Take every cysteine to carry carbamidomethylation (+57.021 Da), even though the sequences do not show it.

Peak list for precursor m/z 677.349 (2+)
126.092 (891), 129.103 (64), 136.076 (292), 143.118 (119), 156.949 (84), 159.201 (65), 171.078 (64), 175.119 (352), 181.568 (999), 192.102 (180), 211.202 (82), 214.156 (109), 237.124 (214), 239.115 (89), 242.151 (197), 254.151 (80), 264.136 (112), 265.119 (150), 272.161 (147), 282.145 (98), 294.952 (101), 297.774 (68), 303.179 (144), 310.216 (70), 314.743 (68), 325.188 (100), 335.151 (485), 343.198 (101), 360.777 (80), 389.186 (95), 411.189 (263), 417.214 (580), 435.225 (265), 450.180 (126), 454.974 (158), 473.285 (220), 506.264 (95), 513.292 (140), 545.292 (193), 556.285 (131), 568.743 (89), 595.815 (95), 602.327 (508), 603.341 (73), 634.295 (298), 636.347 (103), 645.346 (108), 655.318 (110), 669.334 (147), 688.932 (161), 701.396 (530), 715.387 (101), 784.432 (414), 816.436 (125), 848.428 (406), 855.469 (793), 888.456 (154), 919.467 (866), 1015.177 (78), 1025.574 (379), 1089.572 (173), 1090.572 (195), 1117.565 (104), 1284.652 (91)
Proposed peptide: YTK(ac)AM(ox)VEK(ac)QR - 0.90
Molecular formula: C58H96N16O19S; Intensity explained: 60%; Backbone bonds with an ion: 9 of 9; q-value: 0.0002; Protein: Casein kinase I homolog HRR25 (HRR25, P29295); Protein positions: 295-304; Taxon: Saccharomyces cerevisiae; Neutral mass: 1352.683 Da; Residues whose order the peaks leave open: none
Explained peaks:
126.092 891 imm(K(ac)-NH3)
129.103 64 none
136.076 292 imm(Y)
143.118 119 imm(K(ac))
156.949 84 none
159.201 65 none
171.078 64 none
175.119 352 y1
181.568 999 none
192.102 180 none
211.202 82 none
214.156 109 none
237.124 214 a2
239.115 89 none
242.151 197 none
254.151 80 none
264.136 112 none
265.119 150 b2
272.161 147 none
282.145 98 none
294.952 101 none
297.774 68 none
303.179 144 y2
310.216 70 none
314.743 68 none
325.188 100 TK(ac)A-H2O internal
335.151 485 none
343.198 101 TK(ac)A internal
360.777 80 none
389.186 95 K(ac)AM(ox) internal
411.189 263 none
417.214 580 b3-H2O
435.225 265 b3
450.180 126 none
454.974 158 none
473.285 220 y3
506.264 95 b4
513.292 140 y8-CH4SO++
545.292 193 y8++
556.285 131 none
568.743 89 none
595.815 95 y9++
602.327 508 y4
603.341 73 none
634.295 298 none
636.347 103 none
645.346 108 precursor-CH4SO++
655.318 110 none
669.334 147 none
688.932 161 none
701.396 530 y5
715.387 101 none
784.432 414 y6-CH4SO
816.436 125 none
848.428 406 y6
855.469 793 y7-CH4SO
888.456 154 none
919.467 866 y7
1015.177 78 none
1025.574 379 y8-CH4SO
1089.572 173 y8
1090.572 195 y8 isotope
1117.565 104 none
1284.652 91 none

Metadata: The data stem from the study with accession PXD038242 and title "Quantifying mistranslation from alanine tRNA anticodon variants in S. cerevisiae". organism=Saccharomyces cerevisiae. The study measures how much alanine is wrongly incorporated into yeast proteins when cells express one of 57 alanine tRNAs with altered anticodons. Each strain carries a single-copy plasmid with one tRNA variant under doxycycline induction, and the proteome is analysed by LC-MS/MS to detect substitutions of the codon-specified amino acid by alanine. Experimental condition: material: cells; medium: medium lacking leucine and uracil. Proteins were digested with trypsin. MS instrument: Orbitrap Eclipse | fragmentation: HCD.